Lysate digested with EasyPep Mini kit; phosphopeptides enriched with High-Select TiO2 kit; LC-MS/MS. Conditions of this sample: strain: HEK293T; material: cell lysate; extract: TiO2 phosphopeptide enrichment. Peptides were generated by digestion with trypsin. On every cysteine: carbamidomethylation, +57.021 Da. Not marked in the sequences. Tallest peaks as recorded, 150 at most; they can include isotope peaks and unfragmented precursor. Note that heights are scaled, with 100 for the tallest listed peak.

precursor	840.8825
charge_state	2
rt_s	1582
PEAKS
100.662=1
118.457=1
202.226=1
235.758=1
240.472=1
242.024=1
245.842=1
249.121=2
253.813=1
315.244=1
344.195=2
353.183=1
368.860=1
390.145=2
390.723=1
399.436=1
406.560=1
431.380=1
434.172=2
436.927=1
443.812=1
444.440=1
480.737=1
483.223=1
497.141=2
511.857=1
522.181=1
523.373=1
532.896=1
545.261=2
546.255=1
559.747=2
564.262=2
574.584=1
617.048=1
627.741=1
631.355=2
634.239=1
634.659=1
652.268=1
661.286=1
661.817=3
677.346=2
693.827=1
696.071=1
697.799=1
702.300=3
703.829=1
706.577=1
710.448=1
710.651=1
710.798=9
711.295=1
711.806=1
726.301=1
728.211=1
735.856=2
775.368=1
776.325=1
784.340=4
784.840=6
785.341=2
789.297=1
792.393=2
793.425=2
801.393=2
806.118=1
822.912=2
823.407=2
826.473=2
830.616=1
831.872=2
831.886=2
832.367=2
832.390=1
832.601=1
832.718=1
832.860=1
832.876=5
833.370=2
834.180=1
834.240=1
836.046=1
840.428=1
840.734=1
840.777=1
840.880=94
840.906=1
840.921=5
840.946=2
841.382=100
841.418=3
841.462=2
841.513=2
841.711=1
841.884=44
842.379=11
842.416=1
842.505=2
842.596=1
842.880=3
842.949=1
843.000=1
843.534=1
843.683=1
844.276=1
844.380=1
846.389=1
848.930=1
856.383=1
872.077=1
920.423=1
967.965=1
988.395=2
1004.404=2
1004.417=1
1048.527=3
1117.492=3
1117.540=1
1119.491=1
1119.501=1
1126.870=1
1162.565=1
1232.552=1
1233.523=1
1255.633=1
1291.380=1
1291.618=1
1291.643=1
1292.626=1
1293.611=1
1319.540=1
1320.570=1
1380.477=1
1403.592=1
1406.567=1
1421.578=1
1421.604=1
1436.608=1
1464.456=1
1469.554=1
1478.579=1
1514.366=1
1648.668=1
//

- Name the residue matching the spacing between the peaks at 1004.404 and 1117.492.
  A gap of 113.088 fits leucine or isoleucine (L/I), residue mass 113.084.

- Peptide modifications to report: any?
  Yes. On the peptide: phosphorylation on Y12.

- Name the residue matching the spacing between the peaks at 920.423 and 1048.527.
  A difference of 128.104 is observed; it matches lysine (K), residue mass 128.095.

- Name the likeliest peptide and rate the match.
  LFTSDLQDKNEY[Phospho]K (prob. 99%)

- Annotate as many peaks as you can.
  390.15: y2, 1004.40: y7, 1117.49: y8, 1319.54: y10, 710.80: y11²⁺, 784.34: y12²⁺, 564.26: b5, 677.35: b6, 920.42: b8, 1048.53: b9, 1162.57: b10, 1291.62: b11, 344.20: b3-H2O, 546.26: b5-H2O, 831.87: parent-H2O²⁺, 840.88: parent²⁺, 711.30: y11²⁺+i, 784.84: y12²⁺+i, 785.34: y12²⁺+2i, 832.37: parent-H2O²⁺+i, 1292.63: b11+i

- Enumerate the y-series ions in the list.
  y2, y7, y8, y10, y11 and y12.

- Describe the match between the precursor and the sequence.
  The error is +3.6 ppm relative to the theoretical m/z of 840.8795.